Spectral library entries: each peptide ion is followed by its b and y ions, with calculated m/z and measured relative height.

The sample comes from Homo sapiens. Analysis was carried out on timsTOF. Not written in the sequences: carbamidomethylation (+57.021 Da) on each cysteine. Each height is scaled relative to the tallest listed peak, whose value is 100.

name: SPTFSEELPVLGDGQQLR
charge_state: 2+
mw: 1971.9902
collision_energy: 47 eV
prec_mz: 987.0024
mz: [433.208, 544.320, 601.342, 716.369, 773.390, 778.325, 886.474, 891.409, 988.462, 1082.595, 1195.679]
intensity: [60, 85, 100, 77, 65, 54, 48, 63, 86, 52, 53]
ion: ["b4", "y4", "y5", "y6", "y7", "b7", "y8", "b8", "b9", "y10", "y11"]

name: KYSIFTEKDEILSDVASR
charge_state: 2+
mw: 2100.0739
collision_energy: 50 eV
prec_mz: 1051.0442
mz: [379.198, 492.282, 634.315, 639.350, 747.400, 860.484, 989.526]
intensity: [100, 66, 84, 64, 97, 58, 44]
ion: ["b3", "b4", "y6", "b5", "y7", "y8", "y9"]

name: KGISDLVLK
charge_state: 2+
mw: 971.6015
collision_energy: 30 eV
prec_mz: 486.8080
mz: [260.197, 299.208, 359.265, 386.240, 472.349, 501.267, 587.376, 614.351, 674.408, 713.419, 787.492, 826.503, 844.514]
intensity: [49, 51, 40, 31, 45, 100, 35, 64, 47, 51, 65, 26, 95]
ion: ["y2", "b3", "y3", "b4", "y4", "b5", "y5", "b6", "y6", "b7", "y7", "b8", "y8"]